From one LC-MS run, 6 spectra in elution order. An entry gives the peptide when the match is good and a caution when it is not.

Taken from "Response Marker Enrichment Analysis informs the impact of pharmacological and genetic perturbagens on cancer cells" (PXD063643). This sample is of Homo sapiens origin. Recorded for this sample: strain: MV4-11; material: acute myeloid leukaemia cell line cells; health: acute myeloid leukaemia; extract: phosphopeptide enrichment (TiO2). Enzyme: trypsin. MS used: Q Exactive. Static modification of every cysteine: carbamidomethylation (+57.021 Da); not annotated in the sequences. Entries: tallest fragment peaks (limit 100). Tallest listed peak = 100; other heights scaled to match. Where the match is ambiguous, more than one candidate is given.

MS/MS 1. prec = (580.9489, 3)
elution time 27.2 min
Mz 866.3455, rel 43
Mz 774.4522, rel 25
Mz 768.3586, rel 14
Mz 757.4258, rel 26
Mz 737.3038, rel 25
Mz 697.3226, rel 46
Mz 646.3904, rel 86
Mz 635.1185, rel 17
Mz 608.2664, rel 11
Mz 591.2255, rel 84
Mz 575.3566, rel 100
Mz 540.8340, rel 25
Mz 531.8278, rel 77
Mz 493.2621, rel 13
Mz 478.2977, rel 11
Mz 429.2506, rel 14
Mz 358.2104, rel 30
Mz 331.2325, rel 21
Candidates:
1. RSS(ph)PTQETQAPFIAK	75%
2. RS(ph)SPTQETQAPFIAK	15%
3. RSSPT(ph)QETQAPFIAK	5%
What each peak is (best match):
y3	331.2325
PFI internal	358.2104
y8-18(2+)	429.2506
y4	478.2977
y5	575.3566
b5-18	591.2255
y6	646.3904
b6	737.3038
y7-17	757.4258
b7-98	768.3586
y7	774.4522
b7	866.3455

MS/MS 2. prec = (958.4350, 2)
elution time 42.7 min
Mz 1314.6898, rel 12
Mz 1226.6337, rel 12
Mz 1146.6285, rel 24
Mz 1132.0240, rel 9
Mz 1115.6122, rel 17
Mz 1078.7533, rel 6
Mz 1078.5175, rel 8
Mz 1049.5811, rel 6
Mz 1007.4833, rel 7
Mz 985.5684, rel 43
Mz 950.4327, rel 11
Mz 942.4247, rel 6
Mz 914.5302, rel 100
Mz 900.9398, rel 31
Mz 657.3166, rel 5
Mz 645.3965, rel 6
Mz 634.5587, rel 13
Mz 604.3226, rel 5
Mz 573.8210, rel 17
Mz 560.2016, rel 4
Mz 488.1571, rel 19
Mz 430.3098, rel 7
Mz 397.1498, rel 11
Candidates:
1. QS(ph)FCAQEAPTASQGLLK	90%
What each peak is:
y4	430.3098
y6	645.3965
y9	914.5302
y10	985.5684

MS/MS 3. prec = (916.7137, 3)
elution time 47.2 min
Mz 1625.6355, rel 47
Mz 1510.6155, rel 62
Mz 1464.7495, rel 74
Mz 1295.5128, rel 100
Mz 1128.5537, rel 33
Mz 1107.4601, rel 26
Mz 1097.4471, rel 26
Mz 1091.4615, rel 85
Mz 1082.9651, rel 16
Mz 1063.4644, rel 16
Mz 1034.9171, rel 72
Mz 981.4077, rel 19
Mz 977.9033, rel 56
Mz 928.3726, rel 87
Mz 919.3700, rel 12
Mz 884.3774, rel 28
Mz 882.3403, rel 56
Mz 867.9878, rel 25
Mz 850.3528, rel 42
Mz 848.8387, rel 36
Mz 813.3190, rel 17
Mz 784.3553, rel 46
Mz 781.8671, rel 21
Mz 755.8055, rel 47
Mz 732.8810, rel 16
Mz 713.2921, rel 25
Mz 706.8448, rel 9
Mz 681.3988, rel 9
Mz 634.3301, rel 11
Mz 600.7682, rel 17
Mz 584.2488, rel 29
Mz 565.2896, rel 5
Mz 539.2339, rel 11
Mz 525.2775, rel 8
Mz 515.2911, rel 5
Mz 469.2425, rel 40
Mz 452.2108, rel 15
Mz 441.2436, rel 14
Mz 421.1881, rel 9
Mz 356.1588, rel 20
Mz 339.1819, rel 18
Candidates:
1. TAS(ph)NIIDVSAADSQGMEQHEYMDR	80%
2. T(ph)ASNIIDVSAADSQGMEQHEYMDR	20%
What each peak is (best match):
b4-98	356.1588
y3	421.1881
b5-98	469.2425
y4	584.2488
y5	713.2921
y12(2+)	755.8055
y13(2+)	813.3190
y14(2+)	848.8387
y6	850.3528
y16-17(2+)	919.3700
y18(2+)	1034.9171
y19(2+)	1091.4615
y8	1107.4601
y10	1295.5128
y13	1625.6355

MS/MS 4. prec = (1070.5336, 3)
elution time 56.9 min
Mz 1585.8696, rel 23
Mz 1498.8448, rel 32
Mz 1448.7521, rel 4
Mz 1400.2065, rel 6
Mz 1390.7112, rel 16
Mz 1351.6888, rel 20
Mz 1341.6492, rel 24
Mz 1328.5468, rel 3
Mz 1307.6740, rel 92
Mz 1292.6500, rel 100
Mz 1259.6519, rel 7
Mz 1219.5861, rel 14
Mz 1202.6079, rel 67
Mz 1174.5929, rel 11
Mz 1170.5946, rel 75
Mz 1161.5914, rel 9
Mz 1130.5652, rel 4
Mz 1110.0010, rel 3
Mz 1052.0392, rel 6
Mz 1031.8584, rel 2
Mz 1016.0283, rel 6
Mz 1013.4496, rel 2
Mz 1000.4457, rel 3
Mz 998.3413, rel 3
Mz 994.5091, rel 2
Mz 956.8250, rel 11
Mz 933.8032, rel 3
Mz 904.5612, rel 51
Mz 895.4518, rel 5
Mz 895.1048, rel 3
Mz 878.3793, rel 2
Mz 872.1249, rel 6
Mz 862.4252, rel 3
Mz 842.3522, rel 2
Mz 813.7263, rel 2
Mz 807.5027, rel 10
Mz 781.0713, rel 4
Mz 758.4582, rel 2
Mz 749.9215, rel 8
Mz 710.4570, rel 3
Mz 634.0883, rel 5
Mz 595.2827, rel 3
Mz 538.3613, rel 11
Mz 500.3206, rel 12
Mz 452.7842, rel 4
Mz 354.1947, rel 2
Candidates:
1. LFAPVPFPSGS(ph)TEDVSPSGPQQPPPLPQKK	30%
2. LFAPVPFPS(ph)GSTEDVSPSGPQQPPPLPQKK	30%
3. LFAPVPFPSGST(ph)EDVSPSGPQQPPPLPQKK	20%
4. LFAPVPFPSGSTEDVS(ph)PSGPQQPPPLPQKK	5%
What each peak is (best match):
y8(2+)	452.7842
y4	500.3206
PSGPQQ internal	595.2827
y6	710.4570
y14(2+)	749.9215
y7	807.5027
y8	904.5612
y23-98(2+)	1170.5946
y23(2+)	1219.5861
y25-98(2+)	1292.6500
y25(2+)	1341.6492
y27-98(2+)	1390.7112
y14	1498.8448
y15	1585.8696

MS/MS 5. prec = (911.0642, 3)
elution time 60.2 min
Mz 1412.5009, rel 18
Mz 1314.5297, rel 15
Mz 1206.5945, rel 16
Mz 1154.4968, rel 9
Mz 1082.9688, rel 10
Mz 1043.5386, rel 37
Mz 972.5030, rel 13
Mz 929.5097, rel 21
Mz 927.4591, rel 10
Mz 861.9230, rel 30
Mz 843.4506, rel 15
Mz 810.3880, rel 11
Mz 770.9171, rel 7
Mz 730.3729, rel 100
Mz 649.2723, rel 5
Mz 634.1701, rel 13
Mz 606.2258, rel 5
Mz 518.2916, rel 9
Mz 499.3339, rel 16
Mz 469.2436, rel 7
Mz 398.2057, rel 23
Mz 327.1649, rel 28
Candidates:
1. S(ph)HLSESCSIESDIYAEIPDETLR	30%
2. SHLS(ph)ESCSIESDIYAEIPDETLR	20%
3. SHLSESCS(ph)IESDIYAEIPDETLR	15%
4. SHLSES(ph)CSIESDIYAEIPDETLR	15%
What each peak is (best match):
y4	518.2916
y6	730.3729
y7	843.4506
y8	972.5030
y9	1043.5386
y10	1206.5945
b12-98	1314.5297
b12	1412.5009

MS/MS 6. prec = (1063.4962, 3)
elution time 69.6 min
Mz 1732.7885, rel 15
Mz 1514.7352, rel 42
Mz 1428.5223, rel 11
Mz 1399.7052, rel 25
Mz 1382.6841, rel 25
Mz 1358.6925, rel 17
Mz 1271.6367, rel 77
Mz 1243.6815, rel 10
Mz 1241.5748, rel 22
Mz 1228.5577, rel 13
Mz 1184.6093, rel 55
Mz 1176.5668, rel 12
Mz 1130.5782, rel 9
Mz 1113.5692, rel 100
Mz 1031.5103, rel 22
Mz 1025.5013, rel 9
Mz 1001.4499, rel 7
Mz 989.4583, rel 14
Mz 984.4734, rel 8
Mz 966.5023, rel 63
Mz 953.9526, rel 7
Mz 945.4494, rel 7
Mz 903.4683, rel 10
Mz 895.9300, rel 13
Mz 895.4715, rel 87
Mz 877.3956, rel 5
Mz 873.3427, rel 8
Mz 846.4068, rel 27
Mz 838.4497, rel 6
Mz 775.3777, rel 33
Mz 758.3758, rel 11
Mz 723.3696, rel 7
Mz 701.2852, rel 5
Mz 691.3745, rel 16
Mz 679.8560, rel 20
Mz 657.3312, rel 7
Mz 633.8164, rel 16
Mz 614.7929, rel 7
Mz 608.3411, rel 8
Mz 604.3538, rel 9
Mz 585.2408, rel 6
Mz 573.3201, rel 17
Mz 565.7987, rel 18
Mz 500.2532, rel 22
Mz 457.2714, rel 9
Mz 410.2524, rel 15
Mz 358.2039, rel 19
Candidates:
1. ARLS(ph)YSDKNLIDSMDQSAFAGFSFVNPK	85%
2. ARLSYS(ph)DKNLIDSMDQSAFAGFSFVNPK	10%
What each peak is (best match):
y3	358.2039
b4-98	410.2524
y4	457.2714
b10-98(2+)	565.7987
b5-98	573.3201
y5	604.3538
b10(2+)	614.7929
b12-98(2+)	679.8560
y6	691.3745
b13-98(2+)	723.3696
b7-98	775.3777
y7	838.4497
b15-98(2+)	846.4068
b7	873.3427
y8	895.4715
b8-98	903.4683
b17-98(2+)	953.9526
y9	966.5023
b18-98(2+)	989.4583
b8	1001.4499
y10	1113.5692
b10-98	1130.5782
y11	1184.6093
b10	1228.5577
b11-98	1243.6815
y12	1271.6367
b12-98	1358.6925
y13-17	1382.6841
y13	1399.7052
y14	1514.7352
y16	1732.7885